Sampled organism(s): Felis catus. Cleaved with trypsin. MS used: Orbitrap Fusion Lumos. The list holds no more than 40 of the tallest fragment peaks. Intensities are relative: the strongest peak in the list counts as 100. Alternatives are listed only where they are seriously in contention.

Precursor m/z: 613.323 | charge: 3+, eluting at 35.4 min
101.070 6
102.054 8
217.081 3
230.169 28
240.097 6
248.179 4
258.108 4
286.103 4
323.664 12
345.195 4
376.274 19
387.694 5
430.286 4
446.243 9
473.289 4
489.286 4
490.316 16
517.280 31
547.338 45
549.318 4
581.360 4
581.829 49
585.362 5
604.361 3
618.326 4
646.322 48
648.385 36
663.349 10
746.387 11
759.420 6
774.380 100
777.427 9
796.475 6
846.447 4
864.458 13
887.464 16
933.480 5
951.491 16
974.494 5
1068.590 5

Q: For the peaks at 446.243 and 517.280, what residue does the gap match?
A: The difference is 71.037, which corresponds to alanine (A), residue mass 71.037.

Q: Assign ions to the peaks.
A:
376.27 → y1
490.32 → y2
547.34 → y3
648.39 → y4
777.43 → y5
864.46 → y6
951.49 → y7
345.20 → b1
446.24 → b2
517.28 → b3
646.32 → b4
774.38 → b5
887.46 → b6
974.49 → b7
473.29 → y2-NH3
759.42 → y5-H2O
846.45 → y6-H2O
933.48 → y7-H2O
489.29 → a3
618.33 → a4
746.39 → a5
217.08 → int SE
240.10 → int EQ-H2O
258.11 → int EQ
101.07 → Imm-Q
102.05 → Imm-E
230.17 → intact tag

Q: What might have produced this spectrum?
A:
  [+229.1629]-DTAEQISSETGNK[+229.1629] (confidence 99%)

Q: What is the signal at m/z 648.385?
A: m/z 648.385 is due to y4, that is, the last 4 residues (TGNK), charge 1+.

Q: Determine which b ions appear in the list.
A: b1, b2, b3, b4, b5, b6 and b7.

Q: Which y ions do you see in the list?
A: y1, y2, y3, y4, y5, y6 and y7.